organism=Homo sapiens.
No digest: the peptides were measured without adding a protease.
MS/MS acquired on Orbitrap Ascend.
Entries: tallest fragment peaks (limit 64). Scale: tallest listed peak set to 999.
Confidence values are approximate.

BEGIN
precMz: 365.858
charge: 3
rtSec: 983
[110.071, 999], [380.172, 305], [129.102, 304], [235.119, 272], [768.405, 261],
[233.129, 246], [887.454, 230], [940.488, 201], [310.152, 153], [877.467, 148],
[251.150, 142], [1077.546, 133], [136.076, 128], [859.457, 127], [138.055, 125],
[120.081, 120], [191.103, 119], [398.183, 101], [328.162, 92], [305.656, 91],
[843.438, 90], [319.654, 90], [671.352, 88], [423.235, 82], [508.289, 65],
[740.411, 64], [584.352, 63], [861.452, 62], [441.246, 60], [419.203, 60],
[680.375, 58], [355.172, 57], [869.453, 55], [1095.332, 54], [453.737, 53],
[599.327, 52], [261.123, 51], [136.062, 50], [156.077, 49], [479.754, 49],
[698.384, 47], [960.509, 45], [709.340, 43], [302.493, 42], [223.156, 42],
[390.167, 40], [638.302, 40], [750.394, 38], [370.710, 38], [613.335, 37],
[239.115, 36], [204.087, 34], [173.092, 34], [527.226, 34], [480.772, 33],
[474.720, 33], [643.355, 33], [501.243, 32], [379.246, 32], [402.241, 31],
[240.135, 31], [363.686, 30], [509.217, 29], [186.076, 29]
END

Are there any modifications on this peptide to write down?
None.

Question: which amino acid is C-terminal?
Alanine (A)

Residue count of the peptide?
Peptide length = 9 residues.

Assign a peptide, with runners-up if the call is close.
- HPYEKIHTA (secure)

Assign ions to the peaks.
110.071 [H immonium], 380.172 [b3-H2O], 235.119 [b2], 768.405 [b6], 233.129 [internal PY-CO], 887.454 [b7-H2O], 940.488 [y8-H2O], 310.152 [y3-H2O], 251.150 [internal IH], 136.076 [Y immonium], 191.103 [y2], 398.183 [b3], 328.162 [y3], 843.438 [y7-H2O], 319.654 [b5-NH3²⁺], 423.235 [y4-H2O], 508.289 [internal EKIH], 740.411 [a6], 861.452 [y7], 441.246 [y4], 680.375 [y6-H2O], 261.123 [internal PY], 479.754 [y8²⁺], 698.384 [y6], 223.156 [internal IH-CO], 390.167 [internal PYE], 750.394 [b6-H2O], 239.115 [internal HT], 173.092 [y2-H2O], 527.226 [b4], 379.246 [internal KIH], 509.217 [b4-H2O]

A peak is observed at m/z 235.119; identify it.
The signal at m/z 235.119 is annotated b2: the first 2 residues (HP), charge 1+.

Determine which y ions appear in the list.
y2, y3, y4, y6, y7 and y8.

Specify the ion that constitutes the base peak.
m/z 110.071 represents H immonium, namely the immonium ion of histidine.